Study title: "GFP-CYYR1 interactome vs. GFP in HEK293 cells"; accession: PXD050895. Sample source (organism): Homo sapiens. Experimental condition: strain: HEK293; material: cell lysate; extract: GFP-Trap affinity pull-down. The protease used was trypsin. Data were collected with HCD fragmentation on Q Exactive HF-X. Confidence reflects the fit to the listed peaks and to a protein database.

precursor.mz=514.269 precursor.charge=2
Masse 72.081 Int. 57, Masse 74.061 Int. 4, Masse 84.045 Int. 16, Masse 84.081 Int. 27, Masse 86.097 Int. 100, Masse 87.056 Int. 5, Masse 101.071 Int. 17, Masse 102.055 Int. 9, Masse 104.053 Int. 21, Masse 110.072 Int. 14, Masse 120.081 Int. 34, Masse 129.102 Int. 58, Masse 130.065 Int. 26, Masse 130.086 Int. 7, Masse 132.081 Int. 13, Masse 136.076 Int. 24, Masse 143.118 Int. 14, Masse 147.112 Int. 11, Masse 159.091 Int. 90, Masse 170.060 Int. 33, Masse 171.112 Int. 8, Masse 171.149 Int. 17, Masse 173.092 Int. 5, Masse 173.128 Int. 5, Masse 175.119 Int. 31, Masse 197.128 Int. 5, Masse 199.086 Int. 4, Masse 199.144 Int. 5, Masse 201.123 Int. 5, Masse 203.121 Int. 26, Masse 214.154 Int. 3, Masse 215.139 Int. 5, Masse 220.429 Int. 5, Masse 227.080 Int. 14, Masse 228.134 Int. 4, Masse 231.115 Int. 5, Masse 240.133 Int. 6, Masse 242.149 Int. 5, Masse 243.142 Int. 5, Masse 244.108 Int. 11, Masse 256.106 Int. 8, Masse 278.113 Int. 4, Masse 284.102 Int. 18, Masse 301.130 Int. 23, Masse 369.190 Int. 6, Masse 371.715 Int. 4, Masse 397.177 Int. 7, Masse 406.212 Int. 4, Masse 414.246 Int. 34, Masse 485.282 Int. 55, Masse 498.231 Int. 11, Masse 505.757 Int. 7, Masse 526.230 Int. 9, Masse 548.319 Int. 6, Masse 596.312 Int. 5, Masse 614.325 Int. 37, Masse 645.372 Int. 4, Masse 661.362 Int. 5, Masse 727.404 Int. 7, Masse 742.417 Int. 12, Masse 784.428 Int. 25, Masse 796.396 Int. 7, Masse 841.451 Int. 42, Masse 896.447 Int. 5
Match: WGGLEAPAAR, very strong
Modifications: none
Elemental formula: C46H70N14O13
Calculated mass: 1026.5247 Da
Bond coverage: 7 of 9
Precursor neutral mass: 1026.523 Da
Residues whose order the peaks leave open: P7-A9
Fragment matches: {"84.05": "immonium E-H2O", "86.10": "immonium L/I", "102.06": "immonium E", "143.12": "internal GL-CO", "159.09": "immonium W", "171.11": "internal GL", "175.12": "y1", "228.13": "internal GGL", "240.13": "internal APA", "243.14": "y5++", "244.11": "b2", "301.13": "b3", "414.25": "y4", "485.28": "y5", "505.76": "prec-NH3++", "596.31": "y6-H2O", "614.33": "y6", "727.40": "y7", "784.43": "y8", "841.45": "y9"}